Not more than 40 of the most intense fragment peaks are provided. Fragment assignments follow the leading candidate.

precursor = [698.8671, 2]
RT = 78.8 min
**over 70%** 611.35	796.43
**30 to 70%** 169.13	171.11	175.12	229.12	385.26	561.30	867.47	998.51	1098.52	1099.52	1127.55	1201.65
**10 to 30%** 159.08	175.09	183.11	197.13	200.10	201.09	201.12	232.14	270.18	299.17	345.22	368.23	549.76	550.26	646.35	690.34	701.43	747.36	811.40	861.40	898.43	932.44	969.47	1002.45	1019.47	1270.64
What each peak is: y1 +R = 175.12, y3 +PL = 385.26, y5 +PE = 611.35, y7 +GQ = 796.43, y8 +A = 867.47, y9 +M = 998.51, y10 +E = 1127.55, b2 +GI = 171.11, b3 +V = 270.18, y3-NH3 = 368.23, internal VE-CO = 201.12, internal VE = 229.12
Candidate: GIVEMAGQPEPLR (confidence 99%)
PTMs: none
Molecular formula: C60H101N17O19S
Mass error: +1.2 ppm
Matched intensity: 46%
Cleavages seen: 8 of 12
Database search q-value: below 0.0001
Protein: Glycosyl transferase, group 1 family protein (SPO1533, Q5LT81)
Position in protein: 333-345
Measured neutral mass: 1395.720 Da

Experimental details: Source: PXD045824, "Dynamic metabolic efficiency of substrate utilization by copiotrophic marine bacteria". The study's record names Alteromonas macleodii and Ruegeria pomeroyi DSS-3. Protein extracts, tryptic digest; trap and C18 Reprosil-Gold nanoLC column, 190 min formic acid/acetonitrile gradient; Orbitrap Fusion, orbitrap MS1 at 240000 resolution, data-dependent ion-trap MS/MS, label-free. The sample: strain: DSS-3; material: cells; medium: acetate. Digestion protease: trypsin. Instrument used: Orbitrap Fusion.